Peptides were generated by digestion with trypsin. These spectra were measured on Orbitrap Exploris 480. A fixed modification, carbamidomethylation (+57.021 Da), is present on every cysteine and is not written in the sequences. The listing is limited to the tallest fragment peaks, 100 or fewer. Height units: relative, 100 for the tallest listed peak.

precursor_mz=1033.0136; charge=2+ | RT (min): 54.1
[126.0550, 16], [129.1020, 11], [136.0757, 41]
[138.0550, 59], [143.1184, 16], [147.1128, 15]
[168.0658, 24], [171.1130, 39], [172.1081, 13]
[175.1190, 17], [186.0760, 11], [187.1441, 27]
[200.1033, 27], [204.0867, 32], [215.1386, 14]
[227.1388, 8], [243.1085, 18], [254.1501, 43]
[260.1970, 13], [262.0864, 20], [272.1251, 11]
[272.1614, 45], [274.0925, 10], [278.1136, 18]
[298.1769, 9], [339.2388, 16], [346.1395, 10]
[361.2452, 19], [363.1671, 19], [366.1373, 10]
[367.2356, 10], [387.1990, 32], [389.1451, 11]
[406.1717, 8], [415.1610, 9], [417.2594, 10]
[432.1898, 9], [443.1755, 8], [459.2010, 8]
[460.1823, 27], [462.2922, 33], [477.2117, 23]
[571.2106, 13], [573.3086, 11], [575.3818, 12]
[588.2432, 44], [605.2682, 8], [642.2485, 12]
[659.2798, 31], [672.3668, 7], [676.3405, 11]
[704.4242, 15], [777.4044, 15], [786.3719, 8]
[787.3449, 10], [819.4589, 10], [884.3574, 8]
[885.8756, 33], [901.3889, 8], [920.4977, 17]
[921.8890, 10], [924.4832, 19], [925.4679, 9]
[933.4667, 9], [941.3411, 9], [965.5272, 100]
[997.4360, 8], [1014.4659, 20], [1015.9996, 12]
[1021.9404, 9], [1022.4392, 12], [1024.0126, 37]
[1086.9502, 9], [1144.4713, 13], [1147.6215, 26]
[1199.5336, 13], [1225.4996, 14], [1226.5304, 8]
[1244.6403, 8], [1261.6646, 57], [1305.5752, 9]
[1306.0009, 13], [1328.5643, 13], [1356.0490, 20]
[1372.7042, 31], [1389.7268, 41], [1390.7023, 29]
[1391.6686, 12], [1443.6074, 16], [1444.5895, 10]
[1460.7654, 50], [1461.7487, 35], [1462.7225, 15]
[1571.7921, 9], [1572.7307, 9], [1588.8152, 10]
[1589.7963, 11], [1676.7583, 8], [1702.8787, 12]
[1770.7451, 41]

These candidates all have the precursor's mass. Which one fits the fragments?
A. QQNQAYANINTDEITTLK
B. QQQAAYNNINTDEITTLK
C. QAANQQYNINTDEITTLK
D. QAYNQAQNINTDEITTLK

D = QAYNQAQNINTDEITTLK.

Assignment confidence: 0.99
Labelled peaks: {"129.1020": "y1-18", "136.0757": "Y immonium", "147.1128": "y1", "172.1081": "a2", "200.1033": "b2", "260.1970": "y2", "346.1395": "b3-17", "361.2452": "y3", "363.1671": "b3", "406.1717": "internal YNQ", "459.2010": "b4-18", "460.1823": "b4-17", "462.2922": "y4", "477.2117": "b4", "575.3818": "y5", "588.2432": "b5-17", "605.2682": "b5", "659.2798": "b6-17", "704.4242": "y6", "787.3449": "b7-17", "901.3889": "b8-17", "920.4977": "y8", "933.4667": "y16^2", "1014.4659": "b9-17", "1024.0126": "p-18^2", "1147.6215": "y10", "1244.6403": "y11-17", "1261.6646": "y11", "1372.7042": "y12-17", "1389.7268": "y12", "1460.7654": "y13", "1571.7921": "y14-17", "1588.8152": "y14", "1702.8787": "y15"}
Probably mixed in: VATITCYDESNAPTEDECDFTCVNRK [z=3] - b2 171.1130, b3 272.1614, y3 417.2594, y6 777.4044, y9 1199.5336, y11 1443.6074, y14 1770.7451